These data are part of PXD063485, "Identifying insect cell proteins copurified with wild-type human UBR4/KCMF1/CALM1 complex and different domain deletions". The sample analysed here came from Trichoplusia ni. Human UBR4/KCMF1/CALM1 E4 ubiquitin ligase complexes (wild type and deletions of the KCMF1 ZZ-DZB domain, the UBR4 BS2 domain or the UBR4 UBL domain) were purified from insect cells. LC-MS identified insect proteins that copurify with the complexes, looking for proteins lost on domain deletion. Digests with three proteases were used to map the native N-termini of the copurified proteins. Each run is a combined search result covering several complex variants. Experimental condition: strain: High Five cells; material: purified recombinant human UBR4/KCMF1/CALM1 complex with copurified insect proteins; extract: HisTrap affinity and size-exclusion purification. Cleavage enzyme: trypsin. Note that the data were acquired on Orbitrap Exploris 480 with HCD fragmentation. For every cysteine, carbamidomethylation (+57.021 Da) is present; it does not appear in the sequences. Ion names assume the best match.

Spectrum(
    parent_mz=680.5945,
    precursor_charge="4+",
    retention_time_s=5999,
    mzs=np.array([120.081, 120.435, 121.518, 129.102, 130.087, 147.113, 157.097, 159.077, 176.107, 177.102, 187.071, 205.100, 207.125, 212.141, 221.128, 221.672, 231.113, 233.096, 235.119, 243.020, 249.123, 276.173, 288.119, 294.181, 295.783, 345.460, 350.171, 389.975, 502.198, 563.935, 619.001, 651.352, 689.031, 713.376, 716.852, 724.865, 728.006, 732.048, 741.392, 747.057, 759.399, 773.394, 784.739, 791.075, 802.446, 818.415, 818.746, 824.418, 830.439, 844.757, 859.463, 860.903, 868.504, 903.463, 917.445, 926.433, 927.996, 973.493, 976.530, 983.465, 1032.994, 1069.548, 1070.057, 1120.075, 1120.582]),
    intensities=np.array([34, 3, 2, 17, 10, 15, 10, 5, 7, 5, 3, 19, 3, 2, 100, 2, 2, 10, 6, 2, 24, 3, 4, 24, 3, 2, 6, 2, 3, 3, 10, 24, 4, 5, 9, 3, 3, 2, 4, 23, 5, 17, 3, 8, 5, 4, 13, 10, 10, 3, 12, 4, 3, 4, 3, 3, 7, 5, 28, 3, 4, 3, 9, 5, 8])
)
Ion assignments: 147.113 y(1) +K | 294.181 y(2) +F | 802.446 y(13) 2+ | 859.463 y(14) 2+ +N | 927.996 y(15) 2+ +H | 619.001 y(15) 3+ | 976.530 y(16) 2+ +P | 651.352 y(16) 3+ | 1069.548 y(18) 2+ +GE | 713.376 y(18) 3+ | 1120.075 y(19) 2+ +T | 747.057 y(19) 3+ | 824.418 y(21) 3+ +TM | 249.123 b(2) +TF | 350.171 b(3) +T | 129.102 y(1)-H2O | 130.087 y(1)-NH3 | 276.173 y(2)-H2O | 231.113 b(2)-H2O | 221.128 a(2) | 159.077 int(TG) | 187.071 int(GE) | 205.100 int(TM-CO) | 207.125 int(PH-CO) | 233.096 int(TM) | 235.119 int(PH) | 288.119 int(TGE) | 120.081 F immonium | 1120.582 y(19) 2+ isotope
Rank 1: TFTMTGEPHNCGILPRCLNIIFK, 90%
Explained intensity: 71%; Taxon: Trichoplusia ni; Neutral mass: 2718.349 Da; Stretches of unproven order: T1-F2, G6-E7, C11-I21